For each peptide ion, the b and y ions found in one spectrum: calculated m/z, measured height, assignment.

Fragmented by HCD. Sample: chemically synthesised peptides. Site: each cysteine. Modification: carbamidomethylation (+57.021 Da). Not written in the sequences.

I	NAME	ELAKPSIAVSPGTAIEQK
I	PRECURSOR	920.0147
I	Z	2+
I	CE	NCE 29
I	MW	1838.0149
| Peak m/z | I | ion |
| ---: | ---: | ---: |
| 147.113 | 4 | y1 |
| 243.134 | 20 | b2 |
| 275.171 | 9 | y2 |
| 314.171 | 15 | b3 |
| 404.214 | 9 | y3 |
| 442.266 | 8 | b4 |
| 517.298 | 5 | y4 |
| 539.319 | 4 | b5 |
| 588.335 | 5 | y5 |
| 626.351 | 2 | b6 |
| 661.869 | 1 | b14++ |
| 689.383 | 2 | y6 |
| 699.385 | 7 | y14++ |
| 739.435 | 8 | b7 |
| 746.404 | 4 | y7 |
| 763.433 | 13 | y15++ |
| 798.951 | 6 | y16++ |
| 810.472 | 5 | b8 |
| 843.457 | 48 | y8 |
| 855.493 | 3 | y17++ |
| 909.540 | 9 | b9 |
| 930.489 | 31 | y9 |
| 996.572 | 10 | b10 |
| 1029.557 | 13 | y10 |
| 1100.595 | 22 | y11 |
| 1213.679 | 6 | y12 |
| 1251.694 | 4 | b13 |
| 1300.711 | 4 | y13 |
| 1322.731 | 3 | b14 |
| 1397.763 | 100 | y14 |
| 1435.816 | 3 | b15 |
| 1564.858 | 5 | b16 |

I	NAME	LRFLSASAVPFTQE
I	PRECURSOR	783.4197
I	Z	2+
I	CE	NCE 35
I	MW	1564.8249
| Peak m/z | I | ion |
| ---: | ---: | ---: |
| 148.060 | 4 | y1 |
| 270.192 | 7 | b2 |
| 276.119 | 21 | y2 |
| 377.167 | 30 | y3 |
| 417.261 | 3 | b3 |
| 524.235 | 6 | y4 |
| 530.345 | 5 | b4 |
| 595.340 | 3 | b11++ |
| 617.377 | 3 | b5 |
| 621.288 | 41 | y5 |
| 688.414 | 4 | b6 |
| 720.356 | 3 | y6 |
| 775.446 | 14 | b7 |
| 846.483 | 90 | b8 |
| 945.552 | 100 | b9 |
| 1042.604 | 2 | b10 |
| 1189.673 | 10 | b11 |
| 1290.720 | 5 | b12 |

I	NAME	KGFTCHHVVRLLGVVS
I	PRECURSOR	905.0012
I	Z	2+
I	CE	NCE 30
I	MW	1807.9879
| Peak m/z | I | ion |
| ---: | ---: | ---: |
| 205.118 | 4 | y2 |
| 434.240 | 3 | b4 |
| 594.270 | 8 | b5 |
| 611.817 | 7 | b10++ |
| 668.359 | 9 | b11++ |
| 724.901 | 31 | b12++ |
| 731.329 | 17 | b6 |
| 738.909 | 13 | y13++ |
| 743.477 | 16 | y7 |
| 753.412 | 40 | b13++ |
| 802.946 | 100 | b14++ |
| 840.954 | 18 | y15++ |
| 842.546 | 19 | y8 |
| 852.480 | 58 | b15++ |
| 868.388 | 15 | b7 |
| 941.614 | 21 | y9 |
| 967.457 | 10 | b8 |
| 1066.525 | 8 | b9 |
| 1078.673 | 38 | y10 |
| 1215.732 | 15 | y11 |
| 1375.763 | 4 | y12 |

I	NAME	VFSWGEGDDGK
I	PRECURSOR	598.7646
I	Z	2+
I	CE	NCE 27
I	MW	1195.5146
| Peak m/z | I | ion |
| ---: | ---: | ---: |
| 147.113 | 1 | y1 |
| 204.134 | 9 | y2 |
| 247.144 | 59 | b2 |
| 319.161 | 8 | y3 |
| 334.176 | 19 | b3 |
| 432.180 | 6 | y8++ |
| 434.188 | 2 | y4 |
| 475.696 | 6 | y9++ |
| 491.210 | 13 | y5 |
| 520.255 | 1 | b4 |
| 549.230 | 7 | y10++ |
| 577.277 | 1 | b5 |
| 620.252 | 8 | y6 |
| 677.274 | 61 | y7 |
| 706.320 | 1 | b6 |
| 863.353 | 28 | y8 |
| 878.368 | 1 | b8 |
| 950.385 | 100 | y9 |
| 993.395 | 1 | b9 |
| 1097.453 | 12 | y10 |

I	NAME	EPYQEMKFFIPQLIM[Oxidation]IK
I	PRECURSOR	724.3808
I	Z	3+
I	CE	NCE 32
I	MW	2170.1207
| Peak m/z | I | ion |
| ---: | ---: | ---: |
| 147.113 | 4 | y1 |
| 227.103 | 2 | b2 |
| 260.197 | 4 | y2 |
| 407.232 | 16 | y3 |
| 429.760 | 85 | y7++ |
| 486.302 | 2 | y8++ |
| 518.225 | 5 | b4 |
| 520.316 | 13 | y4 |
| 600.773 | 1 | b9++ |
| 633.400 | 24 | y5 |
| 647.267 | 3 | b5 |
| 761.459 | 13 | y6 |
| 778.308 | 2 | b6 |
| 858.512 | 100 | y7 |
| 891.488 | 1 | y14++ |
| 906.403 | 2 | b7 |
| 956.473 | 1 | b15++ |
| 971.596 | 5 | y8 |
| 973.020 | 1 | y15++ |
| 1053.471 | 3 | b8 |
| 1118.664 | 2 | y9 |
| 1200.539 | 5 | b9 |
| 1265.733 | 2 | y10 |
| 1313.623 | 2 | b10 |

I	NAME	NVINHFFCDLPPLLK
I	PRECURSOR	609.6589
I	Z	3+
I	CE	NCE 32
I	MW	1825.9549
| Peak m/z | I | ion |
| ---: | ---: | ---: |
| 147.113 | 12 | y1 |
| 214.119 | 25 | b2 |
| 260.197 | 13 | y2 |
| 284.197 | 15 | y5++ |
| 373.281 | 4 | y3 |
| 470.334 | 21 | y4 |
| 567.386 | 100 | y5 |
| 574.253 | 2 | b9++ |
| 578.305 | 3 | b5 |
| 680.471 | 20 | y6 |
| 693.866 | 15 | y11++ |
| 725.373 | 8 | b6 |
| 750.887 | 7 | y12++ |
| 795.497 | 11 | y7 |
| 807.429 | 18 | y13++ |
| 872.441 | 4 | b7 |
| 955.528 | 12 | y8 |
| 1102.597 | 18 | y9 |
| 1147.499 | 8 | b9 |
| 1249.665 | 13 | y10 |

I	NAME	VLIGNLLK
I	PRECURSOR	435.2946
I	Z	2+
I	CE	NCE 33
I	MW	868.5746
| Peak m/z | I | ion |
| ---: | ---: | ---: |
| 147.113 | 50 | y1 |
| 213.160 | 41 | b2 |
| 260.197 | 25 | y2 |
| 544.345 | 50 | y5 |
| 657.429 | 100 | y6 |
| 770.513 | 28 | y7 |

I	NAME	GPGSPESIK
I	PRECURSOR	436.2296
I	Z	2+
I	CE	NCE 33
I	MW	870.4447
| Peak m/z | I | ion |
| ---: | ---: | ---: |
| 147.113 | 17 | y1 |
| 155.081 | 40 | b2 |
| 212.103 | 11 | b3 |
| 260.197 | 6 | y2 |
| 287.166 | 5 | y5++ |
| 299.135 | 12 | b4 |
| 347.229 | 20 | y3 |
| 407.719 | 50 | y8++ |
| 476.271 | 4 | y4 |
| 573.324 | 71 | y5 |
| 660.356 | 17 | y6 |
| 717.378 | 100 | y7 |
| 814.430 | 1 | y8 |

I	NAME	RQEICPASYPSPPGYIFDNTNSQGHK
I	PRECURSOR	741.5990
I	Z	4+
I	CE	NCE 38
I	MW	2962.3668
| Peak m/z | I | ion |
| ---: | ---: | ---: |
| 147.113 | 20 | y1 |
| 284.172 | 8 | y2 |
| 341.193 | 14 | y3 |
| 344.166 | 19 | b5++ |
| 392.692 | 7 | b6++ |
| 414.210 | 31 | b3 |
| 443.212 | 9 | y8++ |
| 469.252 | 6 | y4 |
| 527.294 | 49 | b4 |
| 553.258 | 7 | b9++ |
| 556.284 | 16 | y5 |
| 558.934 | 7 | y15+++ |
| 670.327 | 18 | y6 |
| 687.324 | 100 | b5 |
| 771.374 | 10 | y7 |
| 789.371 | 17 | y14++ |
| 837.897 | 93 | y15++ |
| 855.414 | 14 | b7 |
| 881.413 | 10 | y16++ |
| 885.417 | 22 | y8 |
| 942.446 | 31 | b8 |
| 1000.444 | 17 | y9 |
| 1105.510 | 16 | b9 |
| 1147.513 | 23 | y10 |
| 1147.531 | 23 | b20++ |
| 1260.597 | 14 | y11 |
| 1577.734 | 17 | y14 |

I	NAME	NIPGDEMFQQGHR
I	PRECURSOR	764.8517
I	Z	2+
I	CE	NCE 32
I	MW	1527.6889
| Peak m/z | I | ion |
| ---: | ---: | ---: |
| 175.119 | 19 | y1 |
| 228.134 | 6 | b2 |
| 312.178 | 3 | y2 |
| 369.199 | 8 | y3 |
| 386.696 | 3 | y6++ |
| 497.258 | 6 | y4 |
| 602.762 | 4 | y10++ |
| 625.316 | 10 | y5 |
| 651.288 | 100 | y11++ |
| 707.830 | 3 | y12++ |
| 772.385 | 12 | y6 |
| 903.425 | 13 | y7 |
| 1032.468 | 11 | y8 |
| 1147.495 | 6 | y9 |
| 1204.516 | 14 | y10 |
| 1301.569 | 54 | y11 |

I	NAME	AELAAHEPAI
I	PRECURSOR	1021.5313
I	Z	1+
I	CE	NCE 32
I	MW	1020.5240
| Peak m/z | I | ion |
| ---: | ---: | ---: |
| 201.087 | 4 | b2 |
| 300.192 | 11 | y3 |
| 314.171 | 16 | b3 |
| 385.208 | 18 | b4 |
| 456.245 | 16 | b5 |
| 566.293 | 11 | y5 |
| 593.304 | 62 | b6 |
| 722.347 | 100 | b7 |

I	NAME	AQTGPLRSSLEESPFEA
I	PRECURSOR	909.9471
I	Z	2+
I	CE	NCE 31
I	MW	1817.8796
| Peak m/z | I | ion |
| ---: | ---: | ---: |
| 200.103 | 22 | b2 |
| 219.098 | 8 | y2 |
| 301.151 | 6 | b3 |
| 358.172 | 1 | b4 |
| 366.166 | 12 | y3 |
| 463.219 | 69 | y4 |
| 506.283 | 1 | b10++ |
| 550.251 | 15 | y5 |
| 568.309 | 1 | b6 |
| 570.804 | 5 | b11++ |
| 635.325 | 5 | b12++ |
| 678.841 | 7 | b13++ |
| 682.838 | 1 | y12++ |
| 724.410 | 8 | b7 |
| 727.368 | 8 | b14++ |
| 800.902 | 3 | b15++ |
| 808.336 | 1 | y7 |
| 811.442 | 4 | b8 |
| 865.423 | 1 | b16++ |
| 898.474 | 6 | b9 |
| 1011.558 | 20 | b10 |
| 1140.601 | 35 | b11 |
| 1251.585 | 6 | y11 |
| 1269.643 | 59 | b12 |
| 1356.675 | 100 | b13 |
| 1461.722 | 4 | y13 |
| 1518.743 | 6 | y14 |
| 1600.797 | 7 | b15 |
| 1619.791 | 9 | y15 |